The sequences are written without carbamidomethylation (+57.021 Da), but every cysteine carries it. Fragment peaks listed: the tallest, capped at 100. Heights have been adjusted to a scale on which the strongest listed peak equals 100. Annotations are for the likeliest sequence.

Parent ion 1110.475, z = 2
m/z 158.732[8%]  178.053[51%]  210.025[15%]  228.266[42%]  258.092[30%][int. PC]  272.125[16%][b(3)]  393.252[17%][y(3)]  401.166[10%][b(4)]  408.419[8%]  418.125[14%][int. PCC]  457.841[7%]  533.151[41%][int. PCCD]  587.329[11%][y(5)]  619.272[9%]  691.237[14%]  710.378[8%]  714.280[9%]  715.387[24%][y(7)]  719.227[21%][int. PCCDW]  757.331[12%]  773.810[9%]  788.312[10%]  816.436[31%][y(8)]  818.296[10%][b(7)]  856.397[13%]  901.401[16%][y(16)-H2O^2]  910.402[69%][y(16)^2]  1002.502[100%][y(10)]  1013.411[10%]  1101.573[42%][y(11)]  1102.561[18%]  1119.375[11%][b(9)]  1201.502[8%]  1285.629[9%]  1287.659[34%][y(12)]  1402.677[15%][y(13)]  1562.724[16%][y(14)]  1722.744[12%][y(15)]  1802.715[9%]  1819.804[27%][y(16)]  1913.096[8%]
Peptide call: VDGEPCCDWVGETGAGHFVK (confidence 99%)
Mods: only the fixed ones | Chemical formula: C95H138N26O32S2 | Calculated monoisotopic mass: 2218.9412 Da | Intensity explained: 67% | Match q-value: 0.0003

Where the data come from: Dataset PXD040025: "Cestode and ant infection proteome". This sample is of Temnothorax nylanderi origin. Enzyme used for proteolysis: trypsin. The mass spectrometer used was Q Exactive HF, with HCD as the fragmentation method.